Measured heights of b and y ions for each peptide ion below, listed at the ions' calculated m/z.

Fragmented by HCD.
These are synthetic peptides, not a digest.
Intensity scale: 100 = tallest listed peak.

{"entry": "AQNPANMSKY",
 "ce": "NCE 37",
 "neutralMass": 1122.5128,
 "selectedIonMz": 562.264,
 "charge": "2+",
 "ms2": [[182.081,12,"y1"],[200.103,100,"b2"],[310.176,22,"y2"],[314.146,16,"b3"],[405.694,9,"y7^2"],[528.249,18,"y4"],[642.292,16,"y5"],[713.329,8,"y6"],[727.319,2,"b7"],[810.381,49,"y7"],[924.424,20,"y8"]]}

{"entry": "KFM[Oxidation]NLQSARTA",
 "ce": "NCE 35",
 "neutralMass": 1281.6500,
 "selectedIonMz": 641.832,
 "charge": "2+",
 "ms2": [[191.103,7,"y2"],[276.171,19,"b2"],[347.204,10,"y3"],[418.241,15,"y4"],[423.206,13,"b3"],[505.273,49,"y5"],[546.785,9,"b9^2"],[597.308,9,"b10^2"],[633.331,100,"y6"],[650.333,6,"b5"],[746.416,40,"y7"],[860.458,61,"y8"],[1007.494,27,"y9"],[1092.562,4,"b9"],[1154.562,22,"y10"]]}

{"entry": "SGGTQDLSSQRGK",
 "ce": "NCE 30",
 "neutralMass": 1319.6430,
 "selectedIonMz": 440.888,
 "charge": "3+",
 "ms2": [[145.061,60,"b2"],[147.113,18,"y1"],[331.683,21,"y6^2"],[445.738,22,"y8^2"],[509.767,43,"y9^2"],[546.215,18,"b6"],[560.291,28,"y10^2"],[575.326,37,"y5"],[588.802,71,"y11^2"],[617.313,76,"y12^2"],[662.358,100,"y6"],[775.442,48,"y7"],[890.469,38,"y8"]]}